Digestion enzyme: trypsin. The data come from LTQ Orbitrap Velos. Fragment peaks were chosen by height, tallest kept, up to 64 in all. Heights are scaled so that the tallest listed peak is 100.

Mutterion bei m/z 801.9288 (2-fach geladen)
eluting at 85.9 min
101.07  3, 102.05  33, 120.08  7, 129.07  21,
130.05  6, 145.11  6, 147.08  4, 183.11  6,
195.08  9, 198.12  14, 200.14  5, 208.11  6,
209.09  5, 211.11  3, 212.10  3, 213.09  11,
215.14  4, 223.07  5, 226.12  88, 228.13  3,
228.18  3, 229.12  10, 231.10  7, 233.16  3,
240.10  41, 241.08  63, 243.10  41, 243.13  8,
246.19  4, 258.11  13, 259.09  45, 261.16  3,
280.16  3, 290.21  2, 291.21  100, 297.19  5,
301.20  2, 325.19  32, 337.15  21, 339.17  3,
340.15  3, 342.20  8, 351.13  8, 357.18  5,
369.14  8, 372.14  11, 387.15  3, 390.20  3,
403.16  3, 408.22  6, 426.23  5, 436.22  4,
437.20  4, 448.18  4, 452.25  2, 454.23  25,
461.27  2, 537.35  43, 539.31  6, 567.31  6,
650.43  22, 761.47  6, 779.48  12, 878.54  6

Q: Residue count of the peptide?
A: Number of residues: 12.

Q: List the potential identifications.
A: [Acetyl]-AEEQPQVELFVK[iTRAQ4plex] [99%]

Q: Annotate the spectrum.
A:
291.21 → y1
537.35 → y3
243.10 → b2
102.05 → E immonium
325.19 → PQV internal
454.23 → PQVE internal
650.43 → y4
779.48 → y5
372.14 → b3
369.14 → EEQ-H2O internal
342.20 → VEL internal
120.08 → F immonium
878.54 → y6
145.11 → intact tag
761.47 → y5-H2O
567.31 → PQVEL internal
357.18 → QVE internal
390.20 → ELF internal
101.07 → Q immonium
339.17 → QVE-H2O internal
387.15 → EEQ internal

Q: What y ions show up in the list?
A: y1, y3, y4, y5 and y6.

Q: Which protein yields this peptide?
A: Chloride intracellular channel protein 1 (CLIC1, O00299), residues 2 to 13.

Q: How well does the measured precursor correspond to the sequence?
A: Using the theoretical m/z of 801.9284, one obtains an error of +0.5 ppm.